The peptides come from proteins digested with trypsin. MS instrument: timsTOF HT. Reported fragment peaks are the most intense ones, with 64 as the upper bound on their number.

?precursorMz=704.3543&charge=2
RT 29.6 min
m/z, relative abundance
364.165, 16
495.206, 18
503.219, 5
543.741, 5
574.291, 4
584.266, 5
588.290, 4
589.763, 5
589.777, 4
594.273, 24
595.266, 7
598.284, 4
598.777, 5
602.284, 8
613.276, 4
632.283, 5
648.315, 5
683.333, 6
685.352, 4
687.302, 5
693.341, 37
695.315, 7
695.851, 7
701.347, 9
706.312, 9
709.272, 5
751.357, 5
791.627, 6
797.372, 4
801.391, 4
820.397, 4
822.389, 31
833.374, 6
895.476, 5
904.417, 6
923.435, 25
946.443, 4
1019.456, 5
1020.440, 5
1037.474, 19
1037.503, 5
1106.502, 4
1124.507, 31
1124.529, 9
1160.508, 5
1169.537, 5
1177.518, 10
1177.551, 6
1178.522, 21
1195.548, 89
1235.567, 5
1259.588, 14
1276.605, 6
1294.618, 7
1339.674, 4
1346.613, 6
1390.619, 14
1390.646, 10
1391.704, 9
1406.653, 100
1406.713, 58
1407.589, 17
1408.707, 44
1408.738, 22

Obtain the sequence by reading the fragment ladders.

Precursor m/z = 704.3543, charge = 2+, neutral mass = 1406.694 Da.

Stepping through the y ions from the C-terminus, beginning from water plus a proton (19.018):
y(n) 364.165: +345.147 = residues not identified by this step
y(n) 495.206: +131.041 = M
y(n) 594.273: +99.067 = V
y(n) 693.341: +99.068 = V
y(n) 822.389: +129.048 = E
y(n) 923.435: +101.046 = T
y(n) 1037.474: +114.039 = N
y(n) 1124.507: +87.033 = S
y(n) 1195.548: +71.041 = A
y(n) 1294.618: +99.070 = V
Gap between the last y ion and the whole peptide (MH+): 113.08 = L/I

Result: LVASNTEVVM<345.147>, incomplete where a mass is shown. Each L may be isoleucine.

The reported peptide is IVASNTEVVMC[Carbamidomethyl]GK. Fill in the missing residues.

The gap of 345.147 is C[Carbamidomethyl]GK, calculated 345.147.
The whole peptide comes to 1406.690 Da, against 1406.694 measured.

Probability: 0.99
What each peak is:
y11: 1195.548
y6: 693.341
y10: 1124.507
y7: 822.389
y8: 923.435
y5: 594.273
y11-NH3: 1178.522
y9: 1037.474
y4: 495.206
y3: 364.165
y11-H2O: 1177.518
y12: 1294.618
y12-H2O: 1276.605
y11-NH3 2+: 589.763
b9-H2O: 895.476
y9-H2O: 1019.456
y9-NH3: 1020.440
y10-H2O: 1106.502
y11 2+: 598.284